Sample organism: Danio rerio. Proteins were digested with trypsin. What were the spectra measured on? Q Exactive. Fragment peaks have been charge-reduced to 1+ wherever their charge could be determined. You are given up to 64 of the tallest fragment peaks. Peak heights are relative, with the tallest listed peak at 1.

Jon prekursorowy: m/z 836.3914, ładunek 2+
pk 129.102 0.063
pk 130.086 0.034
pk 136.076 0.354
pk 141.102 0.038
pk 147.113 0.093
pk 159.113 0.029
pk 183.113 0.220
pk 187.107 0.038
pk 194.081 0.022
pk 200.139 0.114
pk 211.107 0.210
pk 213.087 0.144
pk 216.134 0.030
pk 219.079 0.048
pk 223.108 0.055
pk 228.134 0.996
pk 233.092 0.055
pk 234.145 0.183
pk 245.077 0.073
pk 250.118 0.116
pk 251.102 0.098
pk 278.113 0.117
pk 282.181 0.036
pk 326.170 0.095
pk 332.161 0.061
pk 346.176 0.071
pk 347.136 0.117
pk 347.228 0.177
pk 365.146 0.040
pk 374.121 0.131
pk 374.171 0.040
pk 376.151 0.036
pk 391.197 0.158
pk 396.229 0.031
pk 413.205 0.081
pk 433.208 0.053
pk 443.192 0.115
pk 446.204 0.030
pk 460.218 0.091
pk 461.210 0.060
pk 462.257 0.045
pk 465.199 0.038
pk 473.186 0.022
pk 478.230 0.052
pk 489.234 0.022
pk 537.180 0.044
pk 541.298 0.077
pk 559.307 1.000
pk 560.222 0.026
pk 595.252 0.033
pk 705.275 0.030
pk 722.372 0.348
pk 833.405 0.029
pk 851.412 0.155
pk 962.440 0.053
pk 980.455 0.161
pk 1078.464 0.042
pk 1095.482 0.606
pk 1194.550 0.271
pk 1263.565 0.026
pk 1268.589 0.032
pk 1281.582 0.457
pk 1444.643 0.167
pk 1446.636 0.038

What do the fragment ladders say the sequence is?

Given a precursor m/z of 836.3914 and a charge of 2+, the neutral mass equals 1670.768 Da.

y series, reading in from the C-terminus, initial value water plus a proton (19.018):
y1 147.113: +128.095 = K
y2 234.145: +87.032 = S
y3 347.228: +113.083 = L/I
y4 462.257: +115.029 = D
y5 559.307: +97.050 = P
y6 722.372: +163.065 = Y
y7 851.412: +129.040 = E
y8 980.455: +129.043 = E
y9 1095.482: +115.027 = D
y10 1194.550: +99.068 = V
y11 1281.582: +87.032 = S
y12 1444.643: +163.061 = Y
Delta (MH+ - last y): 227.13 = a gap that may be A + R, or L/I + N, or Q + V (this step gives no order)

b series, read from the N-terminus, beginning at a proton (1.007):
b2 228.134: +227.127 = a gap that may be A + R, or L/I + N, or Q + V (this step gives no order)
b3 391.197: +163.063 = Y
b4 478.230: +87.033 = S

Sequence with mass gaps: {227.127}YSVDEEYPDLSK. Any L could be I.

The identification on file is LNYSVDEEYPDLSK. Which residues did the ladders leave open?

LN accounts for the 227.127 gap (calc. 227.127).
Total: 1670.768 Da calculated, 1670.768 Da from the precursor.

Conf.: near certain, 99%
Fragment annotation: 129.102 [y1-H2O], 130.086 [y1-NH3], 136.076 [imm. Y], 147.113 [y1], 159.113 [int SV-CO], 187.107 [int SV], 200.139 [a2], 211.107 [b2-NH3], 213.087 [int PD], 216.134 [y2-H2O], 223.108 [int YS-CO], 228.134 [b2], 233.092 [int YS-H2O], 234.145 [y2], 245.077 [int DE], 250.118 [int NY-CO], 251.102 [int YS], 278.113 [int NY], 326.170 [int PDL], 347.136 [int NYS-H2O], 347.228 [y3], 365.146 [int NYS], 374.121 [int DEE], 374.171 [b3-NH3], 376.151 [int YPD], 391.197 [b3], 413.205 [int PDLS], 460.218 [b4-H2O], 462.257 [y4], 465.199 [int YSVD], 473.186 [int VDEE], 478.230 [b4], 489.234 [int YPDL], 537.180 [int DEEY], 541.298 [y5-H2O], 559.307 [y5], 722.372 [y6], 833.405 [y7-H2O], 851.412 [y7], 962.440 [y8-H2O], 980.455 [y8], 1078.464 [y9-NH3], 1095.482 [y9], 1194.550 [y10], 1263.565 [y11-H2O], 1281.582 [y11], 1444.643 [y12]